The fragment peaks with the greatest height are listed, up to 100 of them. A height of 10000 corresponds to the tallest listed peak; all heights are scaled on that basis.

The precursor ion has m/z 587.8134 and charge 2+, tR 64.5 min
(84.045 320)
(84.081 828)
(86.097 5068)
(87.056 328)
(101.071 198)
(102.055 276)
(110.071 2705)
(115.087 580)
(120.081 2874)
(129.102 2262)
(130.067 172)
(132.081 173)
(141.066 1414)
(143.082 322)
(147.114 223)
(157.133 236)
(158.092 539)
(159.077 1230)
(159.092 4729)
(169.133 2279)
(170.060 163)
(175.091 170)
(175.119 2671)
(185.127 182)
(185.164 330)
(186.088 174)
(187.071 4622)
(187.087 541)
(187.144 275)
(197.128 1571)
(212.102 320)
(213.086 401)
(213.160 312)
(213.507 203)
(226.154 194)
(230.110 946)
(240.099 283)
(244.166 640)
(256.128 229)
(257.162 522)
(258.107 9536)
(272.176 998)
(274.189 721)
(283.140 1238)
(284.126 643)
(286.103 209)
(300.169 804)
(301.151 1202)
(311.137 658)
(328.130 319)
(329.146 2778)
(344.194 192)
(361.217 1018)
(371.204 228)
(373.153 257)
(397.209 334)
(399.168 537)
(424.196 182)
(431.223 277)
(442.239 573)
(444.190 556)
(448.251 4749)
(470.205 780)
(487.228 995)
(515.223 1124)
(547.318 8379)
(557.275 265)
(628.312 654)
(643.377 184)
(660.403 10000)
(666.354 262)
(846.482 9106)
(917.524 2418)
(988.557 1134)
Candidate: ADAAWLVSSVR [almost certain, 99%]
Formula: C52H83N15O16; Share of listed intensity explained: 76%; Backbone bonds with an ion: 9 of 10; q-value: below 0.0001; Measured neutral mass: 1173.612 Da
Assignments: imm L/I 86.097; int AA-CO 115.087; int AA 143.082; y1-NH3 158.092; a2 159.077; imm W 159.092; y1 175.119; int LV-CO 185.164; b2 187.071; int LV 213.160; a3 230.110; b3-H2O 240.099; y2-NH3 257.162; b3 258.107; int WL-CO 272.176; y2 274.189; int WL 300.169; a4 301.151; b4-H2O 311.137; b4 329.146; y3-NH3 344.194; y3 361.217; int AWL 371.204; y4-NH3 431.223; int DAAW 444.190; y4 448.251; a5 487.228; b5 515.223; y5 547.318; b6 628.312; y6-NH3 643.377; y6 660.403; y7 846.482; y8 917.524; y9 988.557

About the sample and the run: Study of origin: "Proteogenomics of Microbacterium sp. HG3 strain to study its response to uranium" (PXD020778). Sample from Microbacterium sp. Conditions of this sample: strain: HG3. Enzymatic digestion was performed using trypsin. Acquired on Q Exactive HF.